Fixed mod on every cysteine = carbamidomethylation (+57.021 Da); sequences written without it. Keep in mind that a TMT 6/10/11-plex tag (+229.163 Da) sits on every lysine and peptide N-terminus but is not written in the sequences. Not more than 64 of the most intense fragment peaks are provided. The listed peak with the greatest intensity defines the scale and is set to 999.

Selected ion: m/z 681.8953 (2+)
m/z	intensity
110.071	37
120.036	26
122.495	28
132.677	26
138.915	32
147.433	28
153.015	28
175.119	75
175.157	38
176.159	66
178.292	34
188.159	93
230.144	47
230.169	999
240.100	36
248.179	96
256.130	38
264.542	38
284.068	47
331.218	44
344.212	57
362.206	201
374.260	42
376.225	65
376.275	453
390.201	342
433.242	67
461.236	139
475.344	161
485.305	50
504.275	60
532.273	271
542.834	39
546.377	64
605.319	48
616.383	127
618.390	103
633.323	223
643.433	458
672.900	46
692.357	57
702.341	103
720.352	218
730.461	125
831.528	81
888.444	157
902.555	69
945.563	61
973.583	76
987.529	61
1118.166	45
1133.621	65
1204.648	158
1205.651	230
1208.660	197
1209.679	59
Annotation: [(376.275, "y1 +K"), (475.344, "y2 +V"), (546.377, "y3 +A"), (643.433, "y4 +P"), (730.461, "y5 +S"), (902.555, "y7 +AT"), (973.583, "y8 +A"), (390.201, "b1 +C"), (461.236, "b2 +A"), (532.273, "b3 +A"), (633.323, "b4 +T"), (720.352, "b5 +S"), (888.444, "b7 +PA"), (987.529, "b8 +V"), (702.341, "b5-H2O"), (362.206, "a1"), (433.242, "a2"), (504.275, "a3"), (692.357, "a5"), (672.900, "precursor-H2O^2"), (256.130, "int SPA"), (230.169, "tag ion")]
Best candidate: CAATSPAVK - 99%
Molecular formula: C53[13C]8H105N13[15N]2O17S
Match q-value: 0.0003
Measured neutral mass: 1361.776 Da
Peptide ends: one end was not made by the enzyme
Order not fixed by the main ion series: none

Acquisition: Species in the dataset: Homo sapiens and Mus musculus. Sample conditions: method: TMT isobaric labelling, high pH reversed-phase fractionation, nanoLC-MS/MS DDA; fraction: fraction 11. Proteins were cut into peptides with trypsin. Spectra were acquired by HCD fragmentation.